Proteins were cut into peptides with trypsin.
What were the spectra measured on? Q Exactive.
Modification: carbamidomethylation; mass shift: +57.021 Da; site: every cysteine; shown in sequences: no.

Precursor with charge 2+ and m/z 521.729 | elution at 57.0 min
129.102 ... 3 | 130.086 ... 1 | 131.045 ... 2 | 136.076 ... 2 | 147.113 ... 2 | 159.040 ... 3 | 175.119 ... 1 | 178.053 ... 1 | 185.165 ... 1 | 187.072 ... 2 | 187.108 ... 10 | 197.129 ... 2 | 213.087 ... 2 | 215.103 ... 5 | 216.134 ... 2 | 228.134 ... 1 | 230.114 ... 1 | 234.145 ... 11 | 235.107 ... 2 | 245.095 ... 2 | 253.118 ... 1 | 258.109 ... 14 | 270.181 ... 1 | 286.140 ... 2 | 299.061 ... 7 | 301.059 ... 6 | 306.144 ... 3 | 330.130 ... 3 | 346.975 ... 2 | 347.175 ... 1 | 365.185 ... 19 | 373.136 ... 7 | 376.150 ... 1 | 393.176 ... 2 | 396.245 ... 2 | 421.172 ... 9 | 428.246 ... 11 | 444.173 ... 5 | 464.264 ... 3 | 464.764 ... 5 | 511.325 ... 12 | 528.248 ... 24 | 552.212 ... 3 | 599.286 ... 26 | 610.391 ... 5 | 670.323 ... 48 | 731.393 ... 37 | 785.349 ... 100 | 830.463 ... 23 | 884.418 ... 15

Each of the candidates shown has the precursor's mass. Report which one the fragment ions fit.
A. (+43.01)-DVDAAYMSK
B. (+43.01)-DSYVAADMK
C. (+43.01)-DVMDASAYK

Answer: A
The number of matched b and y ions is 13 for A, 4 for B and 6 for C.

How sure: fairly confident
Labelled peaks:
mz,ion
129.102,y(1)-H2O
130.086,y(1)-NH3
131.045,a(1)
136.076,Y immonium
147.113,y(1)
159.040,b(1)
187.072,int. DA
187.108,int. VD-CO
215.103,int. VD
216.134,y(2)-H2O
230.114,a(2)
234.145,y(2)
235.107,int. AY
258.109,b(2)
286.140,int. VDA
306.144,int. AAY
347.175,y(3)-H2O
365.185,y(3)
373.136,b(3)
393.176,y(7)++
421.172,int. DAAY
444.173,b(4)
528.248,y(4)
599.286,y(5)
670.323,y(6)
785.349,y(7)
884.418,y(8)